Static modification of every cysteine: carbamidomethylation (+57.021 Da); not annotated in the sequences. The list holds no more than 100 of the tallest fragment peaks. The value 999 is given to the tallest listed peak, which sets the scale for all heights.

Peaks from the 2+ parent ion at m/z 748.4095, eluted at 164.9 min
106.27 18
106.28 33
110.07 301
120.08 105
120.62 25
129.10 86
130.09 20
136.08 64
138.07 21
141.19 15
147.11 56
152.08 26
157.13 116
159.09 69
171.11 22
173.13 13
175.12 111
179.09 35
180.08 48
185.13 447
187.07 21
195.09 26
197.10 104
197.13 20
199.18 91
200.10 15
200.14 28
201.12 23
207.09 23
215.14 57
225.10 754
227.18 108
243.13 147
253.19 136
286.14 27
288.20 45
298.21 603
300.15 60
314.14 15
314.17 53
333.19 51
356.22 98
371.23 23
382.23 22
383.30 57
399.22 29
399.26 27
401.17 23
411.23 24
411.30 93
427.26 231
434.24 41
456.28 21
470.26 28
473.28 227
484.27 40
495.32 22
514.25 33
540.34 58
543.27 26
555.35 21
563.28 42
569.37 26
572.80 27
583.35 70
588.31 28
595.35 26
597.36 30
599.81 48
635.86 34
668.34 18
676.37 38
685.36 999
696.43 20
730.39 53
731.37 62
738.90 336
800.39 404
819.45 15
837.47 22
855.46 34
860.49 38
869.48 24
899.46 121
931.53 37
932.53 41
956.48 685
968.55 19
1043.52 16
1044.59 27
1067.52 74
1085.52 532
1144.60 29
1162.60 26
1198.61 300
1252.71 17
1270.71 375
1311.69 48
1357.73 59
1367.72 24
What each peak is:
  175.12 y1 +R
  288.20 y2 +L
  473.28 y4 +GQ
  588.31 y5 +D
  685.36 y6 +P
  800.39 y7 +D
  899.46 y8 +V
  956.48 y9 +G
  1085.52 y10 +E
  543.27 y10^2
  1198.61 y11 +L
  599.81 y11^2
  1311.69 y12 +I
  185.13 b2 +IA
  298.21 b3 +I
  411.30 b4 +L
  540.34 b5 +E
  597.36 b6 +G
  696.43 b7 +V
  668.34 y6-NH3
  1067.52 y10-H2O
  157.13 a2
  383.30 a4
  569.37 a6
  187.07 internal EG
  199.18 internal IL-CO
  215.14 internal LE-CO
  227.18 internal IL
  243.13 internal LE
  286.14 internal EGV
  300.15 internal LEG
  356.22 internal ILE
  399.22 internal LEGV
  401.17 internal EGVD
  427.26 internal AILE
Best candidate: IAILEGVDPDGQLR, almost certain
Modified residues: none | Chemical formula: C65H110N18O22 | Explained intensity: 60% | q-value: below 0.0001 | Measured neutral mass: 1494.804 Da | Stretches of unproven order: I1-A2, G11-Q12

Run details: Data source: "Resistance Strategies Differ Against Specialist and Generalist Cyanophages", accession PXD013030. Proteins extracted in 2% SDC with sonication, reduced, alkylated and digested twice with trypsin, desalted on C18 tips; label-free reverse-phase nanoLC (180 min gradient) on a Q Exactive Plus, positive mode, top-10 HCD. The sample: organism: Synechococcus; treatment: cyanophage infection. Protease: trypsin. Peptide fragmentation: HCD.